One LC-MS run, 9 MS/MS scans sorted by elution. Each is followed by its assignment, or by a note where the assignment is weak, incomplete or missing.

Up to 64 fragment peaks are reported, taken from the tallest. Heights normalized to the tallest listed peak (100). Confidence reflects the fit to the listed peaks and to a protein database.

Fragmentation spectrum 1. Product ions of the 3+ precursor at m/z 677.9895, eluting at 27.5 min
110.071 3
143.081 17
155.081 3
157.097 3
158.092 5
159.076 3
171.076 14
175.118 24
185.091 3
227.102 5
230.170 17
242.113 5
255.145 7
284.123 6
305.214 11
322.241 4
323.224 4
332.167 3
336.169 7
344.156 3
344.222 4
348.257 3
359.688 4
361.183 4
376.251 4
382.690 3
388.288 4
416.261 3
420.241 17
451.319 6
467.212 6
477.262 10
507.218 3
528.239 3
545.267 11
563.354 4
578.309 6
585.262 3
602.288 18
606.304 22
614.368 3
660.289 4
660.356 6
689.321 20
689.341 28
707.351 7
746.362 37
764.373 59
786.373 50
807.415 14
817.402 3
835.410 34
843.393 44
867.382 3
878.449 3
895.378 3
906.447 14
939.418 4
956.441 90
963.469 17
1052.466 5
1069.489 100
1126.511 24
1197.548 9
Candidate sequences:
* [TMTpro]-DGETGAAGP[Oxidation]P[Oxidation]GPSGP[Oxidation]AGER | 75%
Neutral mass: 2030.947 Da
Matched peaks: [(175.12, "y1 +R"), (361.18, "y3 +GE"), (545.27, "y5 +P[Oxidation]A"), (602.29, "y6 +G"), (689.32, "y7 +S"), (786.37, "y8 +P"), (843.39, "y9 +G"), (956.44, "y10 +P[Oxidation]"), (1069.49, "y11 +P[Oxidation]"), (1126.51, "y12 +G"), (1197.55, "y13 +A"), (420.24, "b1 +[TMTpro]-D"), (477.26, "b2 +G"), (606.30, "b3 +E"), (707.35, "b4 +T"), (764.37, "b5 +G"), (835.41, "b6 +A"), (906.45, "b7 +A"), (963.47, "b8 +G"), (158.09, "y1-NH3"), (344.16, "y3-NH3"), (528.24, "y5-NH3"), (585.26, "y6-NH3"), (939.42, "y10-NH3"), (1052.47, "y11-NH3"), (689.34, "b4-H2O"), (746.36, "b5-H2O"), (817.40, "b6-H2O"), (578.31, "a3"), (807.42, "a6"), (878.45, "a7"), (143.08, "internal AA"), (155.08, "internal GP"), (157.10, "internal PS-CO"), (159.08, "internal TG"), (171.08, "internal GP[Oxidation]"), (185.09, "internal PS"), (227.10, "internal P[Oxidation]P[Oxidation]"), (242.11, "internal AGP[Oxidation]"), (284.12, "internal GP[Oxidation]P[Oxidation]"), (305.21, "intact tag")]

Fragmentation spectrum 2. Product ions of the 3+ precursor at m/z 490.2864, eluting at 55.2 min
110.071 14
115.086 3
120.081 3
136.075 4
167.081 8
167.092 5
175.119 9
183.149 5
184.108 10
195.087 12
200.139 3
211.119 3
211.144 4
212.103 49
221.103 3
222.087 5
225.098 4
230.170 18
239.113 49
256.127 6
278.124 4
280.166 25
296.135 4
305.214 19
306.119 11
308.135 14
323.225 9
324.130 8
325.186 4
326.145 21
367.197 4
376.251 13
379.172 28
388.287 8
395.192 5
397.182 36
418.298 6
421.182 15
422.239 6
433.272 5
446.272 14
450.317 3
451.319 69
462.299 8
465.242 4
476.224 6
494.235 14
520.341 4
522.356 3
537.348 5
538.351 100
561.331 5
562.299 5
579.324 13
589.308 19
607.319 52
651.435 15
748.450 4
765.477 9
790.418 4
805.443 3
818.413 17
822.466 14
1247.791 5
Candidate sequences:
* THSAPLPNISK[TMTpro] | 99%
Modified residues: a TMTpro tag on K11; Chemical formula: C59[13C]7H110N16[15N]2O19; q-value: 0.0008; Protein: Cordon-bleu protein-like 1 (Cobll1, Q3UMF0); Neutral mass: 1467.837 Da; Order not fixed by the main ion series: T1-H2
Matched peaks: [(451.32, "y1 +K[TMTpro]"), (538.35, "y2 +S"), (651.44, "y3 +I"), (765.48, "y4 +N"), (239.11, "b2 +TH"), (326.15, "b3 +S"), (397.18, "b4 +A"), (494.24, "b5 +P"), (607.32, "b6 +L"), (818.41, "b8 +PN"), (520.34, "y2-H2O"), (748.45, "y4-NH3"), (221.10, "b2-H2O"), (308.14, "b3-H2O"), (379.17, "b4-H2O"), (476.22, "b5-H2O"), (589.31, "b6-H2O"), (211.12, "a2"), (579.32, "a6"), (790.42, "a8"), (183.15, "internal PL-CO"), (184.11, "internal PN-CO"), (211.14, "internal PL"), (212.10, "internal PN"), (225.10, "internal HS"), (256.13, "internal SAP"), (278.12, "internal HSA-H2O"), (296.14, "internal HSA"), (325.19, "internal LPN"), (422.24, "internal PLPN"), (110.07, "immonium H"), (305.21, "intact tag")]

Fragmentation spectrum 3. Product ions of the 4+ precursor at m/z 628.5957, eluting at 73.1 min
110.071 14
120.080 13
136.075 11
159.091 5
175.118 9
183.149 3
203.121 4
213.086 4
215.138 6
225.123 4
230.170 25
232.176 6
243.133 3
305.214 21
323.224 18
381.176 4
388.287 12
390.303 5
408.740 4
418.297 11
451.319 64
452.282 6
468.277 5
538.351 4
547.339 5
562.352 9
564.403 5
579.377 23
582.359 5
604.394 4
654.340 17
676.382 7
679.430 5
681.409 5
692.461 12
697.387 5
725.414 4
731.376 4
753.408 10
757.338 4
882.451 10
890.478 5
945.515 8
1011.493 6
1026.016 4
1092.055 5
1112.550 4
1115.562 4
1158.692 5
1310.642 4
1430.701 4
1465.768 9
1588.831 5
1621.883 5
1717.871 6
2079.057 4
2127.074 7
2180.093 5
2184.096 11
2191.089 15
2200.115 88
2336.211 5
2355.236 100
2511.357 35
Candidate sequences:
* [TMTpro]-IEEVDK[TMTpro]EDEITEK[TMTpro], carrying a sodium ion in place of a proton (+21.982 Da) at an undetermined site | 90%
Protein: Nucleolar protein 58 (Nop58, Q6DFW4); Neutral mass: 2510.354 Da
Matched peaks: [(451.32, "y1 +K[TMTpro]"), (681.41, "y3 +TE"), (945.52, "y5 +E[Cation:Na]I"), (1621.88, "y8 +K[TMTpro]ED"), (418.30, "b1 +[TMTpro]-I"), (547.34, "b2 +E"), (676.38, "b3 +E"), (890.48, "b5 +VD"), (1717.87, "b9"), (562.35, "y2-H2O"), (390.30, "a1"), (2511.36, "precursor"), (305.21, "intact tag")]

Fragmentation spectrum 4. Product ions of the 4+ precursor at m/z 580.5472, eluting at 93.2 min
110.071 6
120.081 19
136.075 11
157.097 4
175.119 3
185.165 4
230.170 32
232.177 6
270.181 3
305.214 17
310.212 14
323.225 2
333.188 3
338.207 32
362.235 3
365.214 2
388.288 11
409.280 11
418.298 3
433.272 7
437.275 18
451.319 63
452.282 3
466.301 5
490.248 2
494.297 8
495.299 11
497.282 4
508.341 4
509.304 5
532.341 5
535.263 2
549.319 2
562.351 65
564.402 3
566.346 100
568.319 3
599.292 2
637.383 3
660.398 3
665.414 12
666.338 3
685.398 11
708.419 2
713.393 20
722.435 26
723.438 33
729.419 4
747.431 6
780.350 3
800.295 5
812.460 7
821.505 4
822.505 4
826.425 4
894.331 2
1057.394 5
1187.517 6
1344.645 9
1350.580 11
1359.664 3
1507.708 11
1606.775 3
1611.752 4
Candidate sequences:
* [TMTpro]-GFGFVYFQSHDAADK[TMTpro], carrying a sodium ion in place of a proton (+21.982 Da) at an undetermined site | 90%
Protein: Heterogeneous nuclear ribonucleoprotein A0 (Hnrnpa0, Q9CX86); Neutral mass: 2318.160 Da
Matched peaks: [(451.32, "y1 +K[TMTpro]"), (566.35, "y2 +D"), (637.38, "y3 +A"), (708.42, "y4 +A"), (535.26, "y7++ +SHD[Cation:Na]"), (599.29, "y8++ +Q"), (1344.65, "y9 +F"), (1507.71, "y10 +Y"), (1606.78, "y11 +V"), (362.24, "b1 +[TMTpro]-G"), (509.30, "b2 +F"), (713.39, "b4 +GF"), (812.46, "b5 +V"), (1611.75, "b11"), (549.32, "y2-NH3"), (685.40, "a4"), (110.07, "immonium H"), (120.08, "immonium F"), (136.08, "immonium Y"), (305.21, "intact tag")]

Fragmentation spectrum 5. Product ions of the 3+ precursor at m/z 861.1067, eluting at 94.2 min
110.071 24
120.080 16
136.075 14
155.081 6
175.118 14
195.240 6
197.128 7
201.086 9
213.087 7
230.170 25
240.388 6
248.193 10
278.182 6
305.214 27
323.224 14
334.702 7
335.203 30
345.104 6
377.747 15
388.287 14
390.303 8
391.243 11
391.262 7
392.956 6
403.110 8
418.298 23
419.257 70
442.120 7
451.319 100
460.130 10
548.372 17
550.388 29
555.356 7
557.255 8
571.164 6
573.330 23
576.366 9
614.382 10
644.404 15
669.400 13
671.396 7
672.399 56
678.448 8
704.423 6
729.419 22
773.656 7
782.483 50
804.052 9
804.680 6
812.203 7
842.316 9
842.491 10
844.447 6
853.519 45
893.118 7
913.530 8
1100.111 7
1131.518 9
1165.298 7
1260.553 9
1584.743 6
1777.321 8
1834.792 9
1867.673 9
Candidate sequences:
* [TMTpro]-NPGVGN[Deamidated]GDDEAAELMQQVK[TMTpro] | 99%
Modified residues: a TMTpro tag on the N-terminus, deamidation on N6 and a TMTpro tag on K19; Chemical formula: C96[13C]14H179N25[15N]4O39S; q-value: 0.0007; Protein: Microtubule-associated protein RP/EB family member 1 (Mapre1, Q61166); Neutral mass: 2580.298 Da; Order not fixed by the main ion series: P2-G3, G7-D9, A11-Q16
Matched peaks: [(451.32, "y1 +K[TMTpro]"), (550.39, "y2 +V"), (678.45, "y3 +Q"), (419.26, "b1 +[TMTpro]-N"), (573.33, "b3 +PG"), (672.40, "b4 +V"), (729.42, "b5 +G"), (844.45, "b6 +N[Deamidated]"), (1131.52, "b9 +GDD"), (1260.55, "b10 +E"), (391.26, "a1"), (644.40, "a4"), (345.10, "internal GN[Deamidated]GD"), (403.11, "internal N[Deamidated]GDD"), (305.21, "intact tag")]

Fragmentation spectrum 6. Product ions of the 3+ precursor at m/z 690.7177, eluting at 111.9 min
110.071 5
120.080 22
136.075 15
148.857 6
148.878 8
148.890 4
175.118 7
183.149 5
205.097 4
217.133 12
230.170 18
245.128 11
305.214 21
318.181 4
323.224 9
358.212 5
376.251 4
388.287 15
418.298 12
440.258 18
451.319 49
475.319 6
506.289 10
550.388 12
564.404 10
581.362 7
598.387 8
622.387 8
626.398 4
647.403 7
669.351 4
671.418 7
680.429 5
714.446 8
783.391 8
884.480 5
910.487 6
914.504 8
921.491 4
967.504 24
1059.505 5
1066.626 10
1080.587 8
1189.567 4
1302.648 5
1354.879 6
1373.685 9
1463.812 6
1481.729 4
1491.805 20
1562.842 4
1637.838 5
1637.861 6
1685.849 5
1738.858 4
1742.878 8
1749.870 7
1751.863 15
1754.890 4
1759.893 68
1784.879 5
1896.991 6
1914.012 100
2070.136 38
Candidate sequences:
* [TMTpro]-QELEAEYLAVFK[TMTpro] + a sodium ion in place of a proton (+21.982 Da) (site open) | 90%
Protein: Sorting nexin-5 (Snx5, Q9D8U8); Neutral mass: 2069.131 Da
Matched peaks: [(451.32, "y1 +K[TMTpro]"), (598.39, "y2 +F"), (1637.86, "y11"), (1189.57, "b7"), (1302.65, "b8 +L"), (1373.69, "b9 +A"), (581.36, "y2-NH3"), (680.43, "y3-NH3"), (1491.81, "y10-NH3"), (647.40, "a3"), (2070.14, "precursor"), (318.18, "internal AVF"), (120.08, "immonium F"), (136.08, "immonium Y"), (305.21, "intact tag")]

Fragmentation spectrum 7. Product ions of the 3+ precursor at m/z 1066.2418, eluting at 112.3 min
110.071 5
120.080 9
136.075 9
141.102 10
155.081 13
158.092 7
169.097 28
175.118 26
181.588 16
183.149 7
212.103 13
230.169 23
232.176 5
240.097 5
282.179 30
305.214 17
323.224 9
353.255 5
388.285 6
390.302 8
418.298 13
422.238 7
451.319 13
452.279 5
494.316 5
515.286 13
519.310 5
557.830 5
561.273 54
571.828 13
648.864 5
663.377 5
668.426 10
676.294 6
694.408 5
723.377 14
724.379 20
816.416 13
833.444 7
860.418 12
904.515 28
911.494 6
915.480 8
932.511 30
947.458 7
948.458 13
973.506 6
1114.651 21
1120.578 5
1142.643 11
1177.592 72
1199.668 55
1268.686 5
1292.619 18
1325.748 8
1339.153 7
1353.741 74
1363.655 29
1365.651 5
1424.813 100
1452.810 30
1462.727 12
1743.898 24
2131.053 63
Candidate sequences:
* [TMTpro]-DRGEAVPLGPGVPALVAN[Deamidated]GFLALDASNNR picked at isotope +1 | 90%
Modified residues: a TMTpro tag on the N-terminus and deamidation on N18; Chemical formula: C134[13C]7H228N38[15N]2O44; Protein: Uncharacterized protein KIAA2013 (Kiaa2013, Q91X21); Neutral mass: 3195.704 Da (M+1 peak); Order not fixed by the main ion series: D1-A5, P13-L15, A22-L23, A25-N28
Matched peaks: [(175.12, "y1 +R"), (561.27, "y5"), (676.29, "y6 +D"), (860.42, "y8 +AL"), (973.51, "y9 +L"), (1120.58, "y10 +F"), (1177.59, "y11 +G"), (1292.62, "y12 +N[Deamidated]"), (1363.66, "y13 +A"), (1462.73, "y14 +V"), (1743.90, "y17 +PAL"), (833.44, "b5"), (932.51, "b6 +V"), (515.29, "b7++ +P"), (1142.64, "b8 +L"), (571.83, "b8++"), (1199.67, "b9 +G"), (648.86, "b10++ +P"), (1353.74, "b11 +G"), (1452.81, "b12 +V"), (158.09, "y1-NH3"), (816.42, "b5-NH3"), (915.48, "b6-NH3"), (904.52, "a6"), (1114.65, "a8"), (1325.75, "a11"), (1424.81, "a12"), (141.10, "internal PA-CO"), (155.08, "internal GP"), (169.10, "internal PA"), (212.10, "internal GPG"), (282.18, "internal PAL"), (422.24, "internal PLGPG"), (120.08, "immonium F"), (305.21, "intact tag")]

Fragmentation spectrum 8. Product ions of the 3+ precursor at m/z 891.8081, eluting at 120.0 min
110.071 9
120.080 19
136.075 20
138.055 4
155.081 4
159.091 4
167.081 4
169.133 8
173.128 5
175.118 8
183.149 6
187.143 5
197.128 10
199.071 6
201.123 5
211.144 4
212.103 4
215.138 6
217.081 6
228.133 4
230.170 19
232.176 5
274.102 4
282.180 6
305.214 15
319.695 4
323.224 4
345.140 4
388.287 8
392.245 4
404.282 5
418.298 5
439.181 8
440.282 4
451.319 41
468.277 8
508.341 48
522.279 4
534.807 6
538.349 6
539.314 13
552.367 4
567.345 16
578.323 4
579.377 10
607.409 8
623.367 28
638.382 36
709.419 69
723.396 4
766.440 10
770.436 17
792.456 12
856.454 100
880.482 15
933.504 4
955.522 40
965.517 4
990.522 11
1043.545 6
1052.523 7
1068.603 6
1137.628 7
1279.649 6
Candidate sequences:
* [TMTpro]-YVAAM[Oxidation]VLSAAGDTLGYFN[Deamidated]GK[TMTpro] | 99%
Modified residues: a TMTpro tag on the N-terminus, oxidation on M5, deamidation on N18 and a TMTpro tag on K20; Chemical formula: C109[13C]14H191N23[15N]4O36S; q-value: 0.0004; Protein: ADP-ribosylhydrolase ARH1 (Adprh, P54923); Neutral mass: 2672.402 Da; Order not fixed by the main ion series: S8-L14
Matched peaks: [(451.32, "y1 +K[TMTpro]"), (508.34, "y2 +G"), (623.37, "y3 +N[Deamidated]"), (770.44, "y4 +F"), (933.50, "y5 +Y"), (990.52, "y6 +G"), (468.28, "b1 +[TMTpro]-Y"), (567.35, "b2 +V"), (638.38, "b3 +A"), (709.42, "b4 +A"), (856.45, "b5 +M[Oxidation]"), (955.52, "b6 +V"), (1068.60, "b7 +L"), (792.46, "b5-CH4SO"), (1137.63, "b8-H2O"), (440.28, "a1"), (173.13, "internal LS-CO"), (187.14, "internal TL-CO"), (197.13, "internal TL-H2O"), (199.07, "internal DT-H2O"), (201.12, "internal LS"), (215.14, "internal TL"), (217.08, "internal DT"), (274.10, "internal GDT"), (345.14, "internal AGDT"), (120.08, "immonium F"), (136.08, "immonium Y"), (305.21, "intact tag")]

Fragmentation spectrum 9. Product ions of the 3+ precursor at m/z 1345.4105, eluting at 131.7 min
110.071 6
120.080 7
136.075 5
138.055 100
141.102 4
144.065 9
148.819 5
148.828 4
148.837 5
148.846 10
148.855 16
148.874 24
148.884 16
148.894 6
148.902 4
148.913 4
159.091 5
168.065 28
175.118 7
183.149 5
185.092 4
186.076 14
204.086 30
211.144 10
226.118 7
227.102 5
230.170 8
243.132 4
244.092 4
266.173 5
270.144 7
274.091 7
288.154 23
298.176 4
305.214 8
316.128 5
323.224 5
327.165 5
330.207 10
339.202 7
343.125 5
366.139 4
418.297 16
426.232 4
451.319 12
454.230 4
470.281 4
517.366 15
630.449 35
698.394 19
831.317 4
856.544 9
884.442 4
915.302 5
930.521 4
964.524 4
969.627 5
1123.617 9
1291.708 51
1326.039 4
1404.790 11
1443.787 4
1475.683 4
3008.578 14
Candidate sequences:
* [TMTpro]-LVLPELNSSGELWEFQASPLLLPAPTQVPQLQGR picked at isotope +2 | 90%
Modified residues: a TMTpro tag on the N-terminus; Chemical formula: C179[13C]7H296N44[15N]2O53; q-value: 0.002; Protein: Coiled-coil domain-containing protein 22 (Ccdc22, Q9JIG7); Neutral mass: 4033.210 Da (M+2 peak); Order not fixed by the main ion series: P4-E5, N7-E11, L12-L21, P23-A24, P25-V28, P29-G33
Matched peaks: [(175.12, "y1 +R"), (698.39, "y6"), (1123.62, "y10"), (1291.71, "y12 +PA"), (1404.79, "y13 +L"), (418.30, "b1 +[TMTpro]-L"), (517.37, "b2 +V"), (630.45, "b3 +L"), (856.54, "b5 +PE"), (969.63, "b6 +L"), (1443.79, "b11"), (270.14, "internal APT"), (298.18, "internal SPL"), (327.17, "internal PTQ"), (339.20, "internal PQL"), (426.23, "internal PTQV"), (454.23, "internal PELN"), (120.08, "immonium F"), (159.09, "immonium W"), (305.21, "intact tag")]

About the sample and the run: Species sampled: Mus musculus. Experimental condition: material: chondrocytes; extract: total protein (unenriched); fraction: 03. The digestion used trypsin. Instrument = Orbitrap Fusion Lumos.